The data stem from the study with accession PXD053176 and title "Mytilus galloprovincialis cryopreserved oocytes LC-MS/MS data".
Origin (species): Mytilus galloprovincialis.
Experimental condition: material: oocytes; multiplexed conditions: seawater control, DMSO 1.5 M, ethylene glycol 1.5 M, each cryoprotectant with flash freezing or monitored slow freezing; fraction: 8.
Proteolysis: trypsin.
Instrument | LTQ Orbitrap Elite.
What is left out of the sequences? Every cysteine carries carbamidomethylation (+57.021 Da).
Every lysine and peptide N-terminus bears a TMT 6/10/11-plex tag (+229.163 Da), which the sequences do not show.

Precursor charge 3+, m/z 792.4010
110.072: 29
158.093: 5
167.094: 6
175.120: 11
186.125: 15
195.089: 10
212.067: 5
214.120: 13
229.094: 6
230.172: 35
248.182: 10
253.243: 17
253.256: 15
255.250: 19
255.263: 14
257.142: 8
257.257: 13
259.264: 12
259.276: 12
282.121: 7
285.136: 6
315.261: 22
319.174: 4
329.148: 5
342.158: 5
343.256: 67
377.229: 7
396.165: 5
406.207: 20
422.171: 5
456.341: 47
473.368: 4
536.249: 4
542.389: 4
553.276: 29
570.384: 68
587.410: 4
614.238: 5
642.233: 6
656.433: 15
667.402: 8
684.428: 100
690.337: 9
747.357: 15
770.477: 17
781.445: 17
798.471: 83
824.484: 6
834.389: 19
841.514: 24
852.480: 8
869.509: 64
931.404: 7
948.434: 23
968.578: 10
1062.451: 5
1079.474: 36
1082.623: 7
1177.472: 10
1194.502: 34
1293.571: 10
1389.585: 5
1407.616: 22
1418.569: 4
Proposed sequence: IINNNAVNVDMNSGHFSGSR
Reliability: high
Other possibilities: none in contention
Molecular formula: C96[13C]4H160N31[15N]O33S
Mass error: +6.8 ppm
Share of listed intensity explained: 86%
Backbone bonds with an ion: 18 of 19
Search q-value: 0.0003
From protein: Hemicentin (MGAL_10B047027, A0A8B6FU41)
Residues: 1682-1701
Observed mass: 2374.181 Da
Order not fixed by the main ion series: G18-S19
Peaks accounted for:
110.072: 29 imm H
158.093: 5 y1-NH3
167.094: 6 GH-CO internal
175.120: 11 y1
186.125: 15 VN-CO internal
195.089: 10 GH internal
212.067: 5 unassigned
214.120: 13 VN internal
229.094: 6 NN internal
230.172: 35 tag ion
248.182: 10 unassigned
253.243: 17 unassigned
253.256: 15 unassigned
255.250: 19 unassigned
255.263: 14 unassigned
257.142: 8 HF-CO internal
257.257: 13 unassigned
259.264: 12 unassigned
259.276: 12 unassigned
282.121: 7 SGH internal
285.136: 6 HF internal
315.261: 22 a1
319.174: 4 y3
329.148: 5 NVD internal
342.158: 5 GHF internal
343.256: 67 b1
377.229: 7 unassigned
396.165: 5 NSGH internal
406.207: 20 y4
422.171: 5 unassigned
456.341: 47 b2
473.368: 4 unassigned
536.249: 4 y5-NH3
542.389: 4 a3
553.276: 29 y5
570.384: 68 b3
587.410: 4 unassigned
614.238: 5 unassigned
642.233: 6 unassigned
656.433: 15 a4
667.402: 8 b4-NH3
684.428: 100 b4
690.337: 9 y6
747.357: 15 y7
770.477: 17 a5
781.445: 17 b5-NH3
798.471: 83 b5
824.484: 6 unassigned
834.389: 19 y8
841.514: 24 a6
852.480: 8 b6-NH3
869.509: 64 b6
931.404: 7 y9-NH3
948.434: 23 y9
968.578: 10 b7
1062.451: 5 y10-NH3
1079.474: 36 y10
1082.623: 7 b8
1177.472: 10 y11-NH3
1194.502: 34 y11
1293.571: 10 y12
1389.585: 5 unassigned
1407.616: 22 y13
1418.569: 4 unassigned